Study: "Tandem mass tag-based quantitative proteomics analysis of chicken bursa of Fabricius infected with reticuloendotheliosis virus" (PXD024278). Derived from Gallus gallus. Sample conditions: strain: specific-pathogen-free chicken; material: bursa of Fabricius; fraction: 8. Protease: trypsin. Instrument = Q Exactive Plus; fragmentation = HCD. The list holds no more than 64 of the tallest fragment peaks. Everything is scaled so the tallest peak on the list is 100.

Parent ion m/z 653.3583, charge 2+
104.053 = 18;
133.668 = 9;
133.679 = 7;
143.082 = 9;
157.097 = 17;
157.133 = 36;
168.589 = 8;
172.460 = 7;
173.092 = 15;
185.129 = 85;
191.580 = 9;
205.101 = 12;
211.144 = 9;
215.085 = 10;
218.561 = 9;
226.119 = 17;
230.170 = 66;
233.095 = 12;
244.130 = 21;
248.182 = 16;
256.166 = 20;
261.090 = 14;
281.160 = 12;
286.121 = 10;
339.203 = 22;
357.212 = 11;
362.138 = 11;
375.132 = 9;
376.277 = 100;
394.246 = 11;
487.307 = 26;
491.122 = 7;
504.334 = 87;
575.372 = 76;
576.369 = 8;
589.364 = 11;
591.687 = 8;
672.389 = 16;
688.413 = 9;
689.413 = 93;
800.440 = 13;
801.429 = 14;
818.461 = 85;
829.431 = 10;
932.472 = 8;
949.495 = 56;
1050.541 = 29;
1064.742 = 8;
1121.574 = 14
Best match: IAATMENAQK[TMT6plex] (firm, 99%)
Mods: a TMT 6/10/11-plex tag on K10 | Molecular formula: C52[13C]4H97N14[15N]O18S | Calculated monoisotopic mass: 1304.6961 Da | Backbone bonds with an ion: 8 of 9 | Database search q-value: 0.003 | Residues whose order the peaks leave open: I1-A2
Identified fragments: Imm-M 104.05, AA internal 143.08, a2 157.13, AT internal 173.09, b2 185.13, TM-28 internal 205.10, TM-18 internal 215.09, AAT-18 internal 226.12, cleaved tag 230.17, TM internal 233.10, AAT internal 244.13, b3 256.17, ME internal 261.09, b4-18 339.20, b4 357.21, TME internal 362.14, MEN internal 375.13, y1 376.28, y2-17 487.31, y2 504.33, y3 575.37, y4-17 672.39, y4 689.41, y5-18 800.44, y5-17 801.43, y5 818.46, y6-17 932.47, y6 949.50, y7 1050.54, y8 1121.57